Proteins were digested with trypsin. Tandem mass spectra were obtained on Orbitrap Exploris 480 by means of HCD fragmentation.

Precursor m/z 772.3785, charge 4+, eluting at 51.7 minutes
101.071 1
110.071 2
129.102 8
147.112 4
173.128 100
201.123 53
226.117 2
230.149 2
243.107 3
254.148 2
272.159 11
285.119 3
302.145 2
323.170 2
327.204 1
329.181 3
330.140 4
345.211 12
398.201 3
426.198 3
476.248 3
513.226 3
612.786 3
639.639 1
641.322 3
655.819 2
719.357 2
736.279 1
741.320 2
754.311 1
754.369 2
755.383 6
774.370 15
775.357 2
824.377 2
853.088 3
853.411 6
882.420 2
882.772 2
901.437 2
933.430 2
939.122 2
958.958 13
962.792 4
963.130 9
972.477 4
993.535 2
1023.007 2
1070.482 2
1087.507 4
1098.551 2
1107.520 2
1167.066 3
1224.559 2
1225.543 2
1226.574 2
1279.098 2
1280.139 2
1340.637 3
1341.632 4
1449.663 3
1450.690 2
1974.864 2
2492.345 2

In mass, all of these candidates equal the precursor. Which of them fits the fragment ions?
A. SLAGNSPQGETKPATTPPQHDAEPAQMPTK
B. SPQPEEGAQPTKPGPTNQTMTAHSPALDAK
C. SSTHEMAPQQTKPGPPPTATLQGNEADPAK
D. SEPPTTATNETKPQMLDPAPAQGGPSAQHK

A, that is, SLAGNSPQGETKPATTPPQHDAEPAQMPTK. The counts of b and y ions that match are 19 for A, 1 for B, 4 for C and 1 for D.

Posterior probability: 99%
Annotation: y1 (147.112), y3 (345.211), y4 (476.248), y8 (901.437), y9 (972.477), y10 (1087.507), y11 (1224.559), y11(2+) (612.786), y13 (1449.663), y18(2+) (958.958), y18(3+) (639.639), y19(2+) (1023.007), y24(2+) (1279.098), y24(3+) (853.088), y27(3+) (939.122), y28(3+) (962.792), b2 (201.123), b3 (272.159), b4 (329.181), y1-H2O (129.102), y2-H2O (230.149), y3-H2O (327.204), y10-NH3 (1070.482), b3-H2O (254.148), b5-NH3 (426.198), b6-NH3 (513.226), a2 (173.128), int PQ (226.117), int AGN (243.107), int PPQ (323.170), int AGNS (330.140), int PQGETK (641.322), Imm-Q (101.071), Imm-H (110.071), y28(3+) iso1 (963.130)